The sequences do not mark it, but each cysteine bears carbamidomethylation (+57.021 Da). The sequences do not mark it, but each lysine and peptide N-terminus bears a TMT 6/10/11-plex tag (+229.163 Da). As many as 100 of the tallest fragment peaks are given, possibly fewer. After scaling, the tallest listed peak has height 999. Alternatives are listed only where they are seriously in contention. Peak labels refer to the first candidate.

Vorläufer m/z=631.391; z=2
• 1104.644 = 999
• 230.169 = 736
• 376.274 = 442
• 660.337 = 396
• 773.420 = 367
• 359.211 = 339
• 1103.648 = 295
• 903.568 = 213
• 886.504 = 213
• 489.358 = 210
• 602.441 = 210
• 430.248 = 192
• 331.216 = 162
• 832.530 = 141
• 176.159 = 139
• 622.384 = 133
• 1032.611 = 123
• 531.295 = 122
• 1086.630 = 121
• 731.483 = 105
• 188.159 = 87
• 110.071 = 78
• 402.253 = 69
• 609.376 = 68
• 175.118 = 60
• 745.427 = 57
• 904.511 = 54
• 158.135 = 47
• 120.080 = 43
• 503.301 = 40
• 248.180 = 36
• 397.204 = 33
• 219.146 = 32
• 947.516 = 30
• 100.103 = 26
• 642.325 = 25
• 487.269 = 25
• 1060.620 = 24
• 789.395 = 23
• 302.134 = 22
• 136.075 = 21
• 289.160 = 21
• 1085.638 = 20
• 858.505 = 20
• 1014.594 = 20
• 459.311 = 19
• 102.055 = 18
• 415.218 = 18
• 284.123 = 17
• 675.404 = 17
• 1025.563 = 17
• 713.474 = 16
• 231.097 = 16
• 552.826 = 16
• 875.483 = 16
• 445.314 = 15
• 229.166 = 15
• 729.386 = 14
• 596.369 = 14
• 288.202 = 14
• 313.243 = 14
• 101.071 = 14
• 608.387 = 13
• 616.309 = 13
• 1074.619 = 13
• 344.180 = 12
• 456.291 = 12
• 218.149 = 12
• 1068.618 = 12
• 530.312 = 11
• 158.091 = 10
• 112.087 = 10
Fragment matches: [(102.055, "imm. E"), (230.169, "tag ion"), (231.097, "int. TE"), (284.123, "int. ATE-H2O"), (302.134, "int. ATE"), (331.216, "a1"), (344.180, "int. TEL"), (359.211, "b1"), (376.274, "y1"), (402.253, "a2"), (415.218, "int. ATEL"), (430.248, "b2"), (489.358, "y2"), (503.301, "a3"), (531.295, "b3"), (602.441, "y3"), (622.384, "parent-H2O^2+"), (642.325, "b4-H2O"), (660.337, "b4"), (713.474, "y4-H2O"), (731.483, "y4"), (745.427, "a5"), (773.420, "b5"), (832.530, "y5"), (858.505, "a6"), (886.504, "b6"), (903.568, "y6")]
Candidates, best first:
1. EATELLK | possible, 50%
2. EATEIIK | possible, 50%
The I/L forms fit the peaks equally well.
Observed mass: 1260.767 Da

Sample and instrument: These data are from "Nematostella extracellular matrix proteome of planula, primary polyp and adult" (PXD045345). Source organism: Nematostella vectensis. Conditions of this sample: material: decellularized mesoglea (extracellular matrix). Digestion: trypsin. Data acquired on Q Exactive.